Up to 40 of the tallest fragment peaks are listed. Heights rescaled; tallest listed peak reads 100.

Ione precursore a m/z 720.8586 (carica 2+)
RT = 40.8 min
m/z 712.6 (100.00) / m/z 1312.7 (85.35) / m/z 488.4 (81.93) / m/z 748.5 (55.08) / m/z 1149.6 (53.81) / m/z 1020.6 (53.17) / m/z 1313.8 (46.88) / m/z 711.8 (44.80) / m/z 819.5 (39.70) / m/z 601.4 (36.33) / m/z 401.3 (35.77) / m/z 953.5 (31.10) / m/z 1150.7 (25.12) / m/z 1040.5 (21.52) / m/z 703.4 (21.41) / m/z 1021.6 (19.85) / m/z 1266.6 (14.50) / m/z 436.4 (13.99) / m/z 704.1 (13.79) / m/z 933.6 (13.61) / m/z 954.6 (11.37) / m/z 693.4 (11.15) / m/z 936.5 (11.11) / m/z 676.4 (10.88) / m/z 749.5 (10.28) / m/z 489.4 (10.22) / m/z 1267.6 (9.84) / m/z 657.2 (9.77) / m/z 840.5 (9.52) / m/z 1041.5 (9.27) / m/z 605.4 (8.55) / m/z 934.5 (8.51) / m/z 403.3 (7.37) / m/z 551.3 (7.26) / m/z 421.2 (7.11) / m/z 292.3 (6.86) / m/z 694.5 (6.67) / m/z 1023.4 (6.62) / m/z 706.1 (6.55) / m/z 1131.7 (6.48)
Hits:
1. KYESNAFLSPER [99%]
Modifications: none
Error: -1.3 ppm
Explained intensity: 83%
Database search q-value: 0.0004
Measured neutral mass: 1439.703 Da
Assignments: b2 292.3, y3 401.3, b3-H2O 403.3, b3 421.2, y4 488.4, y4 isotope 489.4, y5 601.4, b5-NH3 605.4, y11 2+ 657.2, b6-NH3 676.4, b6 693.4, precursor-H2O 2+ 711.8, y6 748.5, y6 isotope 749.5, y7 819.5, b7 840.5, y8 933.6, y8 isotope 934.5, b8-NH3 936.5, b8 953.5, b8 isotope 954.6, y9 1020.6, y9 isotope 1021.6, b9-NH3 1023.4, b9 1040.5, b9 isotope 1041.5, y10-H2O 1131.7, y10 1149.6, y10 isotope 1150.7, b11 1266.6, b11 isotope 1267.6, y11 1312.7, y11 isotope 1313.8

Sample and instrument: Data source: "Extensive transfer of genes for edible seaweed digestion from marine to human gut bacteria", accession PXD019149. Biological source: Bacteroides thetaiotaomicron. Digestion enzyme: trypsin. Precursors were fragmented using CID; instrument: LTQ Orbitrap Classic. Low-resolution MS/MS; allow 0.5 m/z on fragment masses.